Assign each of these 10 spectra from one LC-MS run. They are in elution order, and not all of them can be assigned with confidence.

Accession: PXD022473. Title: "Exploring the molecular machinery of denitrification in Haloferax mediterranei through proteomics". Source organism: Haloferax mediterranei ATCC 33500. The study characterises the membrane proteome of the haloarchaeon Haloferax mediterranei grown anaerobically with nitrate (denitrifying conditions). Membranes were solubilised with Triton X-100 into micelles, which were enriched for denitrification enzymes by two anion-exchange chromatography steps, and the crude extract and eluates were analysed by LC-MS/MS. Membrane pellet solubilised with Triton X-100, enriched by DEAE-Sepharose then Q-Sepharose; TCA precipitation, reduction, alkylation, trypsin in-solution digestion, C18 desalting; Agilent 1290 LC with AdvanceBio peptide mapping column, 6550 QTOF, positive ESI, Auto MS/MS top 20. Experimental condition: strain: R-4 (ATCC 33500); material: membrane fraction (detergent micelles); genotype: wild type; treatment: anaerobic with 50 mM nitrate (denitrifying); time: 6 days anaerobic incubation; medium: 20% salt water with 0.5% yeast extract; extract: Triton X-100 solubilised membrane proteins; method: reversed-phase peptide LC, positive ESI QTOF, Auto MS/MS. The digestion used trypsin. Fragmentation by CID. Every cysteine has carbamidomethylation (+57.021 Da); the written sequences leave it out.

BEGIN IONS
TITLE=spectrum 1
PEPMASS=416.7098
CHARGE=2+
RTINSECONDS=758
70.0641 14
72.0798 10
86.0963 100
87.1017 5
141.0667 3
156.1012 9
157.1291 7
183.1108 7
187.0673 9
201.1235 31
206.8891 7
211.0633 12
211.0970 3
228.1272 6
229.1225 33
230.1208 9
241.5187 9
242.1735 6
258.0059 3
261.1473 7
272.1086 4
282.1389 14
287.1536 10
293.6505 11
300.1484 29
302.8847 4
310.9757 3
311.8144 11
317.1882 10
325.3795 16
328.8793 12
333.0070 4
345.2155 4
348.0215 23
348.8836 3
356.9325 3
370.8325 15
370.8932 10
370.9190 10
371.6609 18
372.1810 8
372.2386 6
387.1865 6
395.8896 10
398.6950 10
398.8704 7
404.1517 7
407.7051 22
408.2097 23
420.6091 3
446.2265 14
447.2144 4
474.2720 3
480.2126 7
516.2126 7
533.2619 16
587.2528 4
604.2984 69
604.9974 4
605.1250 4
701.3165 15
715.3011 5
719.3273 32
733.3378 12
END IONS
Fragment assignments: 317.1882 is y3 | 446.2265 is y4 | 533.2619 is y5 | 604.2984 is y6 | 719.3273 is y7 | 229.1225 is b2 | 300.1484 is b3 | 387.1865 is b4 | 587.2528 is b6 | 293.6505 is y6-H2O^2+ | 701.3165 is y7-H2O | 282.1389 is b3-H2O | 201.1235 is a2 | 407.7051 is parent-H2O^2+ | 86.0963 is immonium L/I
Best hit: LDASEAAR [more likely than not, 75%]

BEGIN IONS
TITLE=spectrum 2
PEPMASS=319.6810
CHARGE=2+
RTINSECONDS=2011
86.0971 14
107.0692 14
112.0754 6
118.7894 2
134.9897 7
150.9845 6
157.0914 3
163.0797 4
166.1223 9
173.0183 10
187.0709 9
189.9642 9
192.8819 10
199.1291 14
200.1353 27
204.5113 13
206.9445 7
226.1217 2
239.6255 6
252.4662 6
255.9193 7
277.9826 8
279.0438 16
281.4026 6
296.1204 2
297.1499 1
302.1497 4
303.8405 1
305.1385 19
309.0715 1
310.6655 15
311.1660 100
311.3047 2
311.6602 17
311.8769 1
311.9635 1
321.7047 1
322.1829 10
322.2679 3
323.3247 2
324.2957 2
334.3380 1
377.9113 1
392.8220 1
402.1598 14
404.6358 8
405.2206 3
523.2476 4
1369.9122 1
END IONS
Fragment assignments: no ion series assigned
Best hit: not identified

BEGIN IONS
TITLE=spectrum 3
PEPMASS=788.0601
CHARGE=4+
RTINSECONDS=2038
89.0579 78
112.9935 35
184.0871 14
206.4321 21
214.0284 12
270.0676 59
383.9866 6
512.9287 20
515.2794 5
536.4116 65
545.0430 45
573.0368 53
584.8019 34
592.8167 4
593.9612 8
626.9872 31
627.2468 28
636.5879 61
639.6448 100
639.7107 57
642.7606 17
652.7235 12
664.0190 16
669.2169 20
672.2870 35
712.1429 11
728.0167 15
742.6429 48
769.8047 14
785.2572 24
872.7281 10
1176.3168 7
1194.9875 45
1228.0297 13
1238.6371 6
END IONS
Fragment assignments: no ion series assigned
Best hit: no peptide assigned

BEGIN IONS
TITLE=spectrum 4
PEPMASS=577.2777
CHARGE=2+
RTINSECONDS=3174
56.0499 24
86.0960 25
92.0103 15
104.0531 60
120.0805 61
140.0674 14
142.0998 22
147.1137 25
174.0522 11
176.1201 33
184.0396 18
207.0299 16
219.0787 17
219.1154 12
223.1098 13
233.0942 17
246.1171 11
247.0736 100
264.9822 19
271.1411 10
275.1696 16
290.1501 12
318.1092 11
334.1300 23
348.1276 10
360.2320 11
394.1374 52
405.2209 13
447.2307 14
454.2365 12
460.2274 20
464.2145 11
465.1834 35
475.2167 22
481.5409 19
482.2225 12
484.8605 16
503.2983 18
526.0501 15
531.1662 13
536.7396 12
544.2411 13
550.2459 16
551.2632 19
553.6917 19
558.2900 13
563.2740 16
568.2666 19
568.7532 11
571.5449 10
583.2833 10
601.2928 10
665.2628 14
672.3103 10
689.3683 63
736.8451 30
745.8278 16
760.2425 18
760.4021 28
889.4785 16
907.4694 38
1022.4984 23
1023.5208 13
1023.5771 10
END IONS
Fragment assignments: 147.1137 is y1 | 275.1696 is y2 | 689.3683 is y6 | 760.4021 is y7 | 907.4694 is y8 | 454.2365 is y8^2+ | 1022.4984 is y9 | 247.0736 is b2 | 394.1374 is b3 | 465.1834 is b4 | 558.2900 is y5-H2O | 889.4785 is y8-H2O | 219.0787 is a2 | 568.2666 is parent-H2O^2+ | 86.0960 is immonium L/I | 104.0531 is immonium M | 120.0805 is immonium F
Best hit: MDFALTAEQK [more likely than not, 75%]

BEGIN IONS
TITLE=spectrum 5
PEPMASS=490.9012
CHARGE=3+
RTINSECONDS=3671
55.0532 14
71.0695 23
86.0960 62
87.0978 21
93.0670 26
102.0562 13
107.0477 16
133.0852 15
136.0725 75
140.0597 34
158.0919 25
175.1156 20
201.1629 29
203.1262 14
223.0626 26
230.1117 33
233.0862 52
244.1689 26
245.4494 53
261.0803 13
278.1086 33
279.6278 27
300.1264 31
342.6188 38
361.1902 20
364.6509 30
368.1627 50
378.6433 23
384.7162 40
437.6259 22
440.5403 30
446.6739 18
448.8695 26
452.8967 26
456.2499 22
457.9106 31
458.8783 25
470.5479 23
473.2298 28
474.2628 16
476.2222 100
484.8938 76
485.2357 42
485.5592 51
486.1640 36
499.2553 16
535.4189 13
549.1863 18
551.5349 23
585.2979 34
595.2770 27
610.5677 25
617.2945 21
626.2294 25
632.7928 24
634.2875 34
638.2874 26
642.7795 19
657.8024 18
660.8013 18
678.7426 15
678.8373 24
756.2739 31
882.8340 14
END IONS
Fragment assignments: no ion series assigned
Best hit: unknown

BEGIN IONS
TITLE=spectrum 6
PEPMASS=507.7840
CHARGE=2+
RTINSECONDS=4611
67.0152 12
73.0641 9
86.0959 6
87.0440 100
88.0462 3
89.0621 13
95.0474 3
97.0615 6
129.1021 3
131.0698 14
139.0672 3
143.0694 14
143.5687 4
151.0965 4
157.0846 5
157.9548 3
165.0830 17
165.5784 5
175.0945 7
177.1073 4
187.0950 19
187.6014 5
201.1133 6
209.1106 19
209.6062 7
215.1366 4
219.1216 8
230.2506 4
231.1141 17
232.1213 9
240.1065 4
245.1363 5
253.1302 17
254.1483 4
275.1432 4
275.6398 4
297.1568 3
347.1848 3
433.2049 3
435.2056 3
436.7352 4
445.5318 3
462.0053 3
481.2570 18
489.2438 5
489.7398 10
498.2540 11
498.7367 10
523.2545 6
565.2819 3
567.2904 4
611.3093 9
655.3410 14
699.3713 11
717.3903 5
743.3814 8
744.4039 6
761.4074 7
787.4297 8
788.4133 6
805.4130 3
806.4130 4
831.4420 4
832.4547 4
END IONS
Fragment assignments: no ion series assigned
Best hit: unknown

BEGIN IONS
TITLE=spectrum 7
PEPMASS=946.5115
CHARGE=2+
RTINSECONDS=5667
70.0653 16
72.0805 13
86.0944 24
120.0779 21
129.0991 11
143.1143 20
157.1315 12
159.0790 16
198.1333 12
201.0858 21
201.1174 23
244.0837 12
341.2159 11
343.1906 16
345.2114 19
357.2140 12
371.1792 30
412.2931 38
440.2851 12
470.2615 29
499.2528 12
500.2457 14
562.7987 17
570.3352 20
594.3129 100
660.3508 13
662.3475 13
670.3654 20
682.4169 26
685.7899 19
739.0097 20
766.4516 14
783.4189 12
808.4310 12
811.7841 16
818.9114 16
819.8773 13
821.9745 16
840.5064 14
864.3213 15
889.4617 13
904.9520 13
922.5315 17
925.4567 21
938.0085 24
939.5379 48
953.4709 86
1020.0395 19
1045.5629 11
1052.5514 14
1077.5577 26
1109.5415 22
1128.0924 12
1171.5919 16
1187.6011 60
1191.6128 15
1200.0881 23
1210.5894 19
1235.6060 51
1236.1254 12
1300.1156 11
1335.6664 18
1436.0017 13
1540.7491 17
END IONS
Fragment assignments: 953.4709 is y8 | 1052.5514 is y9 | 662.3475 is y12^2+ | 341.2159 is b4 | 440.2851 is b5 | 682.4169 is b7 | 939.5379 is b10 | 1045.5629 is y10-CH4SO | 143.1143 is a2 | 70.0653 is immonium P | 72.0805 is immonium V | 86.0944 is immonium L/I | 120.0779 is immonium F
Best hit: LGIGVELTGVPFNTM(+15.99)LSK [highly likely, 90%]

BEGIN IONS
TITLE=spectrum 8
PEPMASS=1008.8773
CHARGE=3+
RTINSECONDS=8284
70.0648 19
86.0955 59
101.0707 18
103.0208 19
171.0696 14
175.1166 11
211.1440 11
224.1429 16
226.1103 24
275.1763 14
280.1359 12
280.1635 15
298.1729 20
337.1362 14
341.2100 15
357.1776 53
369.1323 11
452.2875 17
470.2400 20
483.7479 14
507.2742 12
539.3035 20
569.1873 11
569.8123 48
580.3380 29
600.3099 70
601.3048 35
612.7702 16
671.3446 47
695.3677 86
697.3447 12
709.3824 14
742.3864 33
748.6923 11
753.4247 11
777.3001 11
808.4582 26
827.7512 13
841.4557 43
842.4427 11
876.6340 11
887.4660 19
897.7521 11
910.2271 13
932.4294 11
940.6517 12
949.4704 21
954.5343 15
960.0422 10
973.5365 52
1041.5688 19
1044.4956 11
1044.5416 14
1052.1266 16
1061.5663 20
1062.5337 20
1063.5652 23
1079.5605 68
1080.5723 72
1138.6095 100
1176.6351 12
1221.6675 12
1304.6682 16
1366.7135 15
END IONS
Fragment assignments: 175.1166 is y1 | 600.3099 is y5 | 671.3446 is y6 | 742.3864 is y7 | 841.4557 is y8 | 954.5343 is y9 | 1041.5688 is y10 | 1138.6095 is y11 | 569.8123 is y11^2+ | 1366.7135 is y13 | 973.5365 is y18^2+ | 1079.5605 is b10 | 1176.6351 is b11 | 1304.6682 is b12 | 224.1429 is b2-H2O | 949.4704 is b9-NH3 | 1061.5663 is b10-H2O | 1062.5337 is b10-NH3 | 101.0707 is a1 | 211.1440 is internal LP | 280.1635 is internal PLS-H2O | 298.1729 is internal PLS | 357.1776 is internal LQD | 452.2875 is internal IPQL | 695.3677 is internal PQLLQD | 70.0648 is immonium P | 86.0955 is immonium L/I | 1080.5723 is b10 13C
Best hit: QLPDPLSNTIPQLLQDLPSLVAAPEQAR [highly likely, 90%]

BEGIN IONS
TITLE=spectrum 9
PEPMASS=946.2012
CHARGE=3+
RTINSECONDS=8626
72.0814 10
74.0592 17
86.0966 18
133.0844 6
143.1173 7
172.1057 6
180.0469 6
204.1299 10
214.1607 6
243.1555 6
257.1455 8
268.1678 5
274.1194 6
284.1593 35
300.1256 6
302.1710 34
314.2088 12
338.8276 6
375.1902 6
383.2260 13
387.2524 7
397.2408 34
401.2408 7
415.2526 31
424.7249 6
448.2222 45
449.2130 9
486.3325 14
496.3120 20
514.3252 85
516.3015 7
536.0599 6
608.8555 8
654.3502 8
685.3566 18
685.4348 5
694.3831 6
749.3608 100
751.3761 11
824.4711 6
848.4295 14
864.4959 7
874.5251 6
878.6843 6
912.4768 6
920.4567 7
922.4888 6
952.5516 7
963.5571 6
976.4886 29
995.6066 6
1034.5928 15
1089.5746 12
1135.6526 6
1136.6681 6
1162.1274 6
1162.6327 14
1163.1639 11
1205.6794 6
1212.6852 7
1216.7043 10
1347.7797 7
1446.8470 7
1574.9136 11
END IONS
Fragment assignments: 74.0592 is y1^2+ | 448.2222 is y4 | 749.3608 is y7 | 375.1902 is y7^2+ | 848.4295 is y8 | 424.7249 is y8^2+ | 976.4886 is y10 | 1089.5746 is y11 | 1162.1274 is y24^2+ | 302.1710 is b3 | 415.2526 is b4 | 514.3252 is b5 | 952.5516 is b9 | 1136.6681 is b11 | 284.1593 is b3-H2O | 397.2408 is b4-H2O | 496.3120 is b5-H2O | 314.2088 is internal TIV | 72.0814 is immonium V | 86.0966 is immonium L/I | 1162.6327 is y24^2+ 13C
Best hit: SITIVPLPMALAGIGLTVLGAVPGFPM(+15.99)GK [highly likely, 90%]

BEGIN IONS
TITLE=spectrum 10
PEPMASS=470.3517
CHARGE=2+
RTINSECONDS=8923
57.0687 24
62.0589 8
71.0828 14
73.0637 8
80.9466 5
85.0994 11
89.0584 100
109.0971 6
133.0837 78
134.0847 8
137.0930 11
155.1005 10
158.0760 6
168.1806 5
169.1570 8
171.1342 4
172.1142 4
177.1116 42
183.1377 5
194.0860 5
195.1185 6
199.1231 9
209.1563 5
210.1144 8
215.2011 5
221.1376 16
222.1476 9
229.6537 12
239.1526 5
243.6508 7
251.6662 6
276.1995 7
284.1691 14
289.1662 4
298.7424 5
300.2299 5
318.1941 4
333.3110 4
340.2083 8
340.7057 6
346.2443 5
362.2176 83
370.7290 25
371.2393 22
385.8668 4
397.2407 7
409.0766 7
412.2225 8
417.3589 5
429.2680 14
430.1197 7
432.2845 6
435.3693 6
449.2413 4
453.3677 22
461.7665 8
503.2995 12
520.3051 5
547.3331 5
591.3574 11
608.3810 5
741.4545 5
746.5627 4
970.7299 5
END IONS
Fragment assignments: no ion series assigned
Best hit: no peptide assigned